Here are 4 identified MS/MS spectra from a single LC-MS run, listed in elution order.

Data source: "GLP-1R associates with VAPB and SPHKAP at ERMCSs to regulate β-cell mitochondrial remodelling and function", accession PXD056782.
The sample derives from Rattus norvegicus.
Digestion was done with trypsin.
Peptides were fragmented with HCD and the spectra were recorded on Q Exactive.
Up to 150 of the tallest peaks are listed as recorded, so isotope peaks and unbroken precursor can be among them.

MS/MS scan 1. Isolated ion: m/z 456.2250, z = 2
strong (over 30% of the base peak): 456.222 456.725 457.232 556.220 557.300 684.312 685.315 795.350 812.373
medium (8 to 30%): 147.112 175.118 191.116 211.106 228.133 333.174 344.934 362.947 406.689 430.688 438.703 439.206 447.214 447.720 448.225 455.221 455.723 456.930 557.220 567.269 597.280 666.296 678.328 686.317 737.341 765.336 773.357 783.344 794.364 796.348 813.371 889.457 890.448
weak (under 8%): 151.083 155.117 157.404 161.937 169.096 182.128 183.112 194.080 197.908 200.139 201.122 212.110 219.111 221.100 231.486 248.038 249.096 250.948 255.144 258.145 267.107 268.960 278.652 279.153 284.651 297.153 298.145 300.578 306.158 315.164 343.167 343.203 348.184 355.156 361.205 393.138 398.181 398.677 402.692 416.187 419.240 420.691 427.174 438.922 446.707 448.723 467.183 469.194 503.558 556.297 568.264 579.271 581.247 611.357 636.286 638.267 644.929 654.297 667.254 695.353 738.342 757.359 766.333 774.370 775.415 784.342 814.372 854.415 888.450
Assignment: VQSLEGEK and a sodium ion in place of a proton (+21.982 Da), position not fixed by the fragments (0.90)
Organism: Rattus norvegicus
Fragment ions:
147.112	y1
183.112	internal-SL-H2O
200.139	a2
201.122	internal-SL
211.106	b2-NH3
212.110	b2-NH3 isotope
228.133	b2
258.145	y2-H2O
297.153	b3-H2O
315.164	b3
333.174	y3
406.689	y7++
447.214	parent-H2O++
447.720	parent-H2O++ isotope
448.225	parent-H2O++ 2nd isotope
448.723	parent-H2O++ 3rd isotope
456.222	parent++
456.725	parent++ isotope
579.271	b5
597.280	y5
636.286	b6
666.296	y6-H2O
684.312	y6
685.315	y6 isotope
686.317	y6 2nd isotope
737.341	a7
738.342	a7 isotope
765.336	b7
766.333	b7 isotope
794.364	y7-H2O
795.350	y7-NH3
796.348	y7-NH3 isotope
812.373	y7
813.371	y7 isotope
814.372	y7 2nd isotope

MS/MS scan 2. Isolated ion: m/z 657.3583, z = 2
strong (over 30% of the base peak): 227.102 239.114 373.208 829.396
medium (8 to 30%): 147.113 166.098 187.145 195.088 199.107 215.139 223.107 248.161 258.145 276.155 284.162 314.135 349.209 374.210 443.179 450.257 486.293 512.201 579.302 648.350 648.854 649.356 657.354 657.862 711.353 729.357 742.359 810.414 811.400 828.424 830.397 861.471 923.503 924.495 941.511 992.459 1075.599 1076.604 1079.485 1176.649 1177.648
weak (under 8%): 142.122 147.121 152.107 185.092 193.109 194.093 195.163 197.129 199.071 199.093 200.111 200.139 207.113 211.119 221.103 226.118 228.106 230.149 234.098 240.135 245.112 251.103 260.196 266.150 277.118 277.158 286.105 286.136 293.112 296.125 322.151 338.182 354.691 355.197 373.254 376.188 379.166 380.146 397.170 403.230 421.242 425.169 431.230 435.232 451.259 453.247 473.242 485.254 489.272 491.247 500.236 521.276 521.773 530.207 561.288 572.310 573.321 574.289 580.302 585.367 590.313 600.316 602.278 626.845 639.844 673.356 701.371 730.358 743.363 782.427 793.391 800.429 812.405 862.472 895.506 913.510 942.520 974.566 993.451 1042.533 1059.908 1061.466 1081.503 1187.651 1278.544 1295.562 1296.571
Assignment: HTTIFEVLPQ[Deamidated]K (0.99)
Theoretical neutral mass: 1312.7027 Da | Error: -0.5 ppm | Order not shown by the fragments: none
Fragment ions:
147.113	y1
187.145	internal-TI-CO
197.129	internal-TI-H2O
199.107	internal-PQ[Deamidated]-CO
200.111	internal-PQ[Deamidated]-CO isotope
211.119	a2
215.139	internal-TI
221.103	b2-H2O
227.102	internal-PQ[Deamidated]
228.106	internal-PQ[Deamidated] isotope
239.114	b2
258.145	y2-H2O
276.155	y2
277.118	internal-FE
277.158	y2 isotope
322.151	b3-H2O
355.197	y3-H2O
373.208	y3
374.210	y3 isotope
376.188	internal-FEV
435.232	b4-H2O
453.247	b4
486.293	y4
489.272	internal-IFEV
491.247	internal-TIFE
585.367	y5
600.316	b5
648.350	parent-H2O++
648.854	parent-H2O++ isotope
649.356	parent-H2O++ 2nd isotope
657.354	parent++
711.353	b6-H2O
729.357	b6
730.358	b6 isotope
800.429	a7
810.414	b7-H2O
828.424	b7
861.471	y7
862.472	y7 isotope
913.510	a8
923.503	b8-H2O
941.511	b8
942.520	b8 isotope
974.566	y8
1075.599	y9
1076.604	y9 isotope
1176.649	y10
1177.648	y10 isotope

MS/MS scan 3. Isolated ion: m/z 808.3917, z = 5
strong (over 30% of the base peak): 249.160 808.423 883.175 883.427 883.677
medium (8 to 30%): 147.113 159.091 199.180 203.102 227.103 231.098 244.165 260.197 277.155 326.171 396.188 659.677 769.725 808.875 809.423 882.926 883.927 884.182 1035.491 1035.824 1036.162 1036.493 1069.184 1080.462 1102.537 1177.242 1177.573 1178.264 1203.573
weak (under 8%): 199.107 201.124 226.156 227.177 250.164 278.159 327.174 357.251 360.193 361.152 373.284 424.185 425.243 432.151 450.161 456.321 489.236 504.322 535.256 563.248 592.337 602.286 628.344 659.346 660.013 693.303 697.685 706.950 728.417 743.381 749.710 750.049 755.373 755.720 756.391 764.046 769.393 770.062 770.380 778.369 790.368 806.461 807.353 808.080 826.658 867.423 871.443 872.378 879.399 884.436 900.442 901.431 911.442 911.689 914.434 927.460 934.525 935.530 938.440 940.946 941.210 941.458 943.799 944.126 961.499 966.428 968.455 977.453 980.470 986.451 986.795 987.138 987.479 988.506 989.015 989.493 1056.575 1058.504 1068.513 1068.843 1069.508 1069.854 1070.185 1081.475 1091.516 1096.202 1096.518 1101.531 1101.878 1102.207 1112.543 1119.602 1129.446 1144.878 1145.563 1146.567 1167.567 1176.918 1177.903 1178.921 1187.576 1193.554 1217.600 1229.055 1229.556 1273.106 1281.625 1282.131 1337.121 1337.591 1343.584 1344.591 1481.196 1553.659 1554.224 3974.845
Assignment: YITEPEVVFEEHEVNEDARPMTAFESEKEIELPK selected as M+3 (0.90)
Theoretical neutral mass: 4033.9143 Da | Organism: Rattus norvegicus | Order not shown by the fragments: Y1-I2, T3-E4, P5-E6, E13-V14, N15-E16, A18-K28, E29-E31
Fragment ions:
147.113	y1
226.156	y2-H2O
244.165	y2
249.160	a2
250.164	a2 isotope
277.155	b2
278.159	b2 isotope
326.171	internal-PEV
327.174	internal-PEV isotope
357.251	y3
360.193	b3-H2O
425.243	internal-PEVV
489.236	b4-H2O
659.346	y17+++
659.677	y17+++ isotope
660.013	y17+++ 2nd isotope
697.685	y18+++
728.417	y6
900.442	y23+++
986.451	y25+++
988.506	y17++
989.015	y17++ isotope
1035.491	y26+++
1035.824	y26+++ isotope
1036.162	y26+++ 2nd isotope
1036.493	y26+++ 3rd isotope
1068.513	y27+++
1068.843	y27+++ isotope
1069.184	y27+++ 2nd isotope
1101.531	y28+++
1167.567	y20++
1176.918	y30+++
1273.106	y22-NH3++
1281.625	y22++
1282.131	y22++ isotope

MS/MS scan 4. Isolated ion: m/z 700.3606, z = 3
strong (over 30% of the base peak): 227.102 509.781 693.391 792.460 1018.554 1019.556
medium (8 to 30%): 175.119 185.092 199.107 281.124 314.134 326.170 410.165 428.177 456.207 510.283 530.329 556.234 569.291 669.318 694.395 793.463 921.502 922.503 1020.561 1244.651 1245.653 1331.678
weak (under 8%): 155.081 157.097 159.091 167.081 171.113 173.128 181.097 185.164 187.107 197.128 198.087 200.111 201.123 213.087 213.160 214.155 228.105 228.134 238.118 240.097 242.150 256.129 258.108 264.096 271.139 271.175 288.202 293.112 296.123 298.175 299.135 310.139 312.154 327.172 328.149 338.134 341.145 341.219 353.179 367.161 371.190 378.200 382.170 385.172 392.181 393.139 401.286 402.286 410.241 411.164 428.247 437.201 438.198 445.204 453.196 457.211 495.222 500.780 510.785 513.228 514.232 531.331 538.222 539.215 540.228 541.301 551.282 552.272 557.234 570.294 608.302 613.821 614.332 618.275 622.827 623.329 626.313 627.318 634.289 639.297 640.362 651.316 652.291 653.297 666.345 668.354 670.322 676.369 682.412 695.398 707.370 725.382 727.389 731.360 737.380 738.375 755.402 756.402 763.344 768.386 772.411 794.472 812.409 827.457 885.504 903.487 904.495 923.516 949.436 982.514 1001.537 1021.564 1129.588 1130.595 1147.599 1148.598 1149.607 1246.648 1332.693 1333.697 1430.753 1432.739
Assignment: [Carbamyl]-GPTEQLVSPEPEVYEILR (0.85); else none of these (0.15)
Theoretical neutral mass: 2098.0582 Da | Error: +0.8 ppm | Organism: Rattus norvegicus | Order not shown by the fragments: G1-P2
Fragment ions:
157.097	internal-SP-CO
167.081	internal-SP-H2O
171.113	internal-PT-CO
175.119	y1
181.097	internal-PT-H2O
185.092	internal-SP
185.164	internal-LV-CO
187.107	internal-VS
198.087	b2
199.107	internal-PT
200.111	internal-PT isotope
213.160	internal-LV
214.155	internal-QL-CO
227.102	internal-PE
228.105	internal-PE isotope
240.097	internal-EQ-H2O
242.150	internal-QL
258.108	internal-EQ
271.139	a3
271.175	y2-NH3
281.124	b3-H2O
288.202	y2
293.112	internal-YE
296.123	internal-SPE-H2O
299.135	b3
310.139	internal-PTE-H2O
314.134	internal-SPE
326.170	internal-PEV
327.172	internal-PEV isotope
328.149	internal-PTE
341.219	internal-QLV
353.179	internal-EQL-H2O
371.190	internal-EQL
392.181	internal-EVY
401.286	y3
402.286	y3 isotope
410.165	b4-H2O
428.177	b4
428.247	internal-QLVS
453.196	internal-PEPE
456.207	internal-PTEQ
457.211	internal-PTEQ isotope
500.780	y8-H2O++
509.781	y8++
510.283	y8++ isotope
510.785	y8++ 2nd isotope
530.329	y4
531.331	y4 isotope
538.222	b5-H2O
556.234	b5
557.234	b5 isotope
569.291	internal-PTEQL
570.294	internal-PTEQL isotope
613.821	y10-H2O++
618.275	internal-PEVYE
622.827	y10++
623.329	y10++ isotope
652.291	b6-NH3
653.297	b6-NH3 isotope
666.345	y11++
669.318	b6
670.322	b6 isotope
676.369	y5-NH3
693.391	y5
694.395	y5 isotope
695.398	y5 2nd isotope
707.370	y12-NH3++
731.360	internal-PEVYEI
768.386	b7
792.460	y6
793.463	y6 isotope
794.472	y6 2nd isotope
903.487	y7-H2O
904.495	y7-H2O isotope
921.502	y7
922.503	y7 isotope
1001.537	y8-NH3
1018.554	y8
1019.556	y8 isotope
1020.561	y8 2nd isotope
1021.564	y8 3rd isotope
1129.588	y9-H2O
1130.595	y9-H2O isotope
1147.599	y9
1148.598	y9 isotope
1149.607	y9 2nd isotope
1244.651	y10
1245.653	y10 isotope
1246.648	y10 2nd isotope
1331.678	y11
1332.693	y11 isotope
1333.697	y11 2nd isotope
1430.753	y12